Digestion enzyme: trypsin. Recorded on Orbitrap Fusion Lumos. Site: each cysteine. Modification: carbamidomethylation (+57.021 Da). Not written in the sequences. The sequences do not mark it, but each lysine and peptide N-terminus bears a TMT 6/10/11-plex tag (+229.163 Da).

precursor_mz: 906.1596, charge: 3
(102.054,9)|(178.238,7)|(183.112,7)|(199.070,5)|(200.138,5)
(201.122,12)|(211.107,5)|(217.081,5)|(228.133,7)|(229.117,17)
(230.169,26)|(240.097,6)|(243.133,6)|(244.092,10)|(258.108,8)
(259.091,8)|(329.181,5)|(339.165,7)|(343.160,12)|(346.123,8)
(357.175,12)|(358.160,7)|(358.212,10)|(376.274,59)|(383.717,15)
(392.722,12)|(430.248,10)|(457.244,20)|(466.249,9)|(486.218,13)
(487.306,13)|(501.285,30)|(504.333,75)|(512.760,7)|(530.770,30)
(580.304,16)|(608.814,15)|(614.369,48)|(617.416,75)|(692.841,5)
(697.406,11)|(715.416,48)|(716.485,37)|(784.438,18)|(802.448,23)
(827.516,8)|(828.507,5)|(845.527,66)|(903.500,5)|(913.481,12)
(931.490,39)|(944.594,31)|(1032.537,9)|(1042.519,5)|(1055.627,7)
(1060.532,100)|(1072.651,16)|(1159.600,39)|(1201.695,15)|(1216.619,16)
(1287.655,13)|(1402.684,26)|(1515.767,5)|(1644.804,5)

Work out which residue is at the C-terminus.
Lysine, symbol K.

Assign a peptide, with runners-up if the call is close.
EAALTSEEVGADLEQVEVLQK
P(correct): 99%

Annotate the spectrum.
y1 +K: 376.274
y2 +Q: 504.333
y3 +L: 617.416
y4 +V: 716.485
y5 +E: 845.527
y6 +V: 944.594
y7 +Q: 1072.651
y8 +E: 1201.695
b2 +EA: 430.248
b3 +A: 501.285
b4 +L: 614.369
b5 +T: 715.416
b6 +S: 802.448
b7 +E: 931.490
b8 +E: 1060.532
b9 +V: 1159.600
b10 +G: 1216.619
b11 +A: 1287.655
b12 +D: 1402.684
b13 +L: 1515.767
b14 +E: 1644.804
y2-17: 487.306
y5-18: 827.516
y5-17: 828.507
y7-17: 1055.627
b5-18: 697.406
b6-18: 784.438
b7-18: 913.481
b8-18: 1042.519
a7: 903.500
a8: 1032.537
internal-SE-18: 199.070
internal-QV-28: 200.138
internal-EV-28: 201.122
internal-EV-18: 211.107
internal-SE: 217.081
internal-QV: 228.133
internal-EV: 229.117
internal-EQ-18: 240.097
internal-LE: 243.133
internal-GAD: 244.092
internal-EQ: 258.108
internal-EE: 259.091
internal-EQV-18: 339.165
internal-VGAD: 343.160
internal-SEE: 346.123
internal-EQV: 357.175
internal-EEV: 358.160
internal-DLEQ: 486.218
imm. E: 102.054
whole tag: 230.169

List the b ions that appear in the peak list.
b2, b3, b4, b5, b6, b7, b8, b9, b10, b11, b12, b13 and b14.

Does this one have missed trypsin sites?
None.

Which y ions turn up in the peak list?
y1, y2, y3, y4, y5, y6, y7 and y8.